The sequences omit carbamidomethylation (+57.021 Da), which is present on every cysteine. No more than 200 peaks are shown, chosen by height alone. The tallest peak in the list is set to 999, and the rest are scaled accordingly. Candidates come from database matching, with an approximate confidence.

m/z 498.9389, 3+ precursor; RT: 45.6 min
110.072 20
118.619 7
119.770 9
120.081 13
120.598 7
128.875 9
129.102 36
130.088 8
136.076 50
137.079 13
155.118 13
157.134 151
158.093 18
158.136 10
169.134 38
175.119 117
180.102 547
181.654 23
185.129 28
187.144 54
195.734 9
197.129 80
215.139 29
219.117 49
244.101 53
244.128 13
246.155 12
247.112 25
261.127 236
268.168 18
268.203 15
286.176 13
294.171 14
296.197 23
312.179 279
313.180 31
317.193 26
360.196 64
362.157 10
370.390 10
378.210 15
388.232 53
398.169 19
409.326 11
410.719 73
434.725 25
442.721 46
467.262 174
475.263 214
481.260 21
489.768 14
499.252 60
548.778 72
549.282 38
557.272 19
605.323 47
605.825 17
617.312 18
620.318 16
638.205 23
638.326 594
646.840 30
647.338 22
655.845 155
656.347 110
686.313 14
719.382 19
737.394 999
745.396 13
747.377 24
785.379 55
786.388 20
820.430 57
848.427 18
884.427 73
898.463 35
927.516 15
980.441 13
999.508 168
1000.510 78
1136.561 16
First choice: AITLVESTRPDHR
Certainty: firm
Elemental formula: C63H107N21O21 | Calculated mass: 1493.7950 Da | Precursor mass error: -0.1 ppm | Bonds covered: 6 of 12 | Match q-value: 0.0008 | Protein's organism: Mycobacterium tuberculosis | Stretches of unproven order: A1-I2, V5-E6, S7-D11
Marked peaks:
y1: 175.119
y2: 312.179
y7 2+: 434.725
y9 2+: 548.778
y10 2+: 605.323
y11 2+: 655.845
b2: 185.129
b3: 286.176
y1-NH3: 158.093
y2-H2O: 294.171
y11-H2O 2+: 646.840
b3-H2O: 268.168
a2: 157.134
immonium H: 110.072
a2 M+1: 158.136
y2 M+1: 313.180
y9 2+ M+1: 549.282
y10 2+ M+1: 605.825
y11-H2O 2+ M+1: 647.338
y11 2+ M+1: 656.347
Probable second peptide in the scan: LM(+15.99)VYSAAAR [z=2] - y2 246.155, b2 261.127, y3 317.193, b3 360.196, y4 388.232, y5 475.263, y6 638.326, y7 737.394, y8 884.427

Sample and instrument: Sample organism: Mycobacterium tuberculosis H37Rv. The protease used was trypsin. The peptides were measured on Orbitrap Eclipse.